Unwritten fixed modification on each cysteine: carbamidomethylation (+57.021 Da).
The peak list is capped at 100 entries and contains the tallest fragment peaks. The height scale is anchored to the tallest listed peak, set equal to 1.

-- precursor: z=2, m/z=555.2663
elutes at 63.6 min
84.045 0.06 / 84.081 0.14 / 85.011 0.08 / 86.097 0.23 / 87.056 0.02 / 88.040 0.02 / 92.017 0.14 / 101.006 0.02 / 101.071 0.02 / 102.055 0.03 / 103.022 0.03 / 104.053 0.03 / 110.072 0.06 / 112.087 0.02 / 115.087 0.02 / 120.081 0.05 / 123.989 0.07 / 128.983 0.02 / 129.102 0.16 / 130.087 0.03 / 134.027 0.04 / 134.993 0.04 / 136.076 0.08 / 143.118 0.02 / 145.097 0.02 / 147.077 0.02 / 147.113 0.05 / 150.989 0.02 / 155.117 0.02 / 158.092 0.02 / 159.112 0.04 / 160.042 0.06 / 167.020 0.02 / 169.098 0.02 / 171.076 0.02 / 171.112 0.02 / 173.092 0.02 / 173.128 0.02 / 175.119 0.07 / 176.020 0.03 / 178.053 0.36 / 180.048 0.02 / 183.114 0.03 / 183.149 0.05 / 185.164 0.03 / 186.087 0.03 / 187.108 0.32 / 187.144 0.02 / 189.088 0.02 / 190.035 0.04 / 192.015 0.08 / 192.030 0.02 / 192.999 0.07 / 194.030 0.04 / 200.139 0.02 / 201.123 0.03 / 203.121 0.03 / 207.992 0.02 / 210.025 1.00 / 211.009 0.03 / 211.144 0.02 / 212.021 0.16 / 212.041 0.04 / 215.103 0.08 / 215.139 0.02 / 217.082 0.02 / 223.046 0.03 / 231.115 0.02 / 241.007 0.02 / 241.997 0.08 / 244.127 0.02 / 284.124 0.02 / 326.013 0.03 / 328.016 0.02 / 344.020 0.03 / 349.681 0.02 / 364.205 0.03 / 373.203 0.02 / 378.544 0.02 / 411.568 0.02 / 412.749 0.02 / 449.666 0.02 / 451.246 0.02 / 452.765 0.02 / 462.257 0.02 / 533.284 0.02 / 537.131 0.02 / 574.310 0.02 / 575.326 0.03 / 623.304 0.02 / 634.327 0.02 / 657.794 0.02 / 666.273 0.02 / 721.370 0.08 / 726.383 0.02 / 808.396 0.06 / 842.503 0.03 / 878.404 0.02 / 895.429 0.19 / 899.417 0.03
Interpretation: DVSSSTMNLR
Reliability: 0.99
Competing matches: none
Mass error: -0.2 ppm
Cleavages seen: 6 of 9
Neutral mass: 1108.518 Da
Peak labels: 175.119 (y1+ +R) | 533.284 (y4+ +MNL) | 634.327 (y5+ +T) | 721.370 (y6+ +S) | 808.396 (y7+ +S) | 895.429 (y8+ +S) | 215.103 (b2+ +DV) | 158.092 (y1-NH3+) | 878.404 (y8-NH3+) | 284.124 (b3-H2O+) | 88.040 (a1+) | 187.108 (a2+) | 86.097 (imm L/I) | 87.056 (imm N) | 104.053 (imm M) | 112.087 (imm R-NH3)

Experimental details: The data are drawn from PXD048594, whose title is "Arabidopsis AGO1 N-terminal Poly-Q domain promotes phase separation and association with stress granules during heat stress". Sample from Arabidopsis thaliana. Sample details: material: seedlings, GFP immunoprecipitate. Proteins were digested with trypsin. Instrument used: Q Exactive Plus.